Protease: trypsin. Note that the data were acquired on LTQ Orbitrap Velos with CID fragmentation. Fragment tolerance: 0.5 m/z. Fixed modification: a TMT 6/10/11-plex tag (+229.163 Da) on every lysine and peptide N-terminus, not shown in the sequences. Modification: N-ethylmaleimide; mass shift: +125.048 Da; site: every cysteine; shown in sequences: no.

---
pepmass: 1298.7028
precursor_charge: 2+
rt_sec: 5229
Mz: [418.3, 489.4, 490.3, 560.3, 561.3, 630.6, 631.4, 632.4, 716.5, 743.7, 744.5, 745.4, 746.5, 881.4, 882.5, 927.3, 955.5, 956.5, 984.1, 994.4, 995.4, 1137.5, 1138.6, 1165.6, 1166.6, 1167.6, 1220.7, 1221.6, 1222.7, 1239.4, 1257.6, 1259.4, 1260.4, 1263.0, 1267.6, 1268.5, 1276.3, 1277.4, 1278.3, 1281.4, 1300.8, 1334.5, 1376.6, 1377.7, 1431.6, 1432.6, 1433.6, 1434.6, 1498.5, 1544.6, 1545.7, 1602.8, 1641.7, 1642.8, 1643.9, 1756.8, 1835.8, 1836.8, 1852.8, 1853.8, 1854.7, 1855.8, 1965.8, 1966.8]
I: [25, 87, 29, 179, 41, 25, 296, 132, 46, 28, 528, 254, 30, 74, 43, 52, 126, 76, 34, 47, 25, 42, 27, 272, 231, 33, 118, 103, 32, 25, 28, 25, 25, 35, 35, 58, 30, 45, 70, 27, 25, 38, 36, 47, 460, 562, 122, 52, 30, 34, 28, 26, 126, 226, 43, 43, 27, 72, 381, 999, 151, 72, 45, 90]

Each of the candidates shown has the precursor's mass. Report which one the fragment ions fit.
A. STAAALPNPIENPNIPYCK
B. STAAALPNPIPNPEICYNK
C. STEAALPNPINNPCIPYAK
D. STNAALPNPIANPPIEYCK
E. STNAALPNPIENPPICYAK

STAAALPNPIPNPEICYNK, listed as B. Ion types: b and y; matched: 14 for A, 21 for B, 3 for C, 1 for D and 2 for E.

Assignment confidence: 0.99
Matched peaks: {"b2+": 418.3, "b3+": 489.4, "b4+": 560.3, "b4+ isotope": 561.3, "b5+": 631.4, "b5+ isotope": 632.4, "b6+": 744.5, "b6+ isotope": 745.4, "y4+": 881.4, "y4+ isotope": 882.5, "b8+": 955.5, "b8+ isotope": 956.5, "y5+": 994.4, "y5+ isotope": 995.4, "b10+": 1165.6, "b10+ isotope": 1166.6, "y7+": 1220.7, "y7+ isotope": 1221.6, "y8+": 1334.5, "b12+": 1376.6, "y9+": 1431.6, "y10+": 1544.6, "y10+ isotope": 1545.7, "b14+": 1602.8, "y11+": 1641.7, "y13-NH3+": 1835.8, "y13+": 1852.8, "y14+": 1965.8}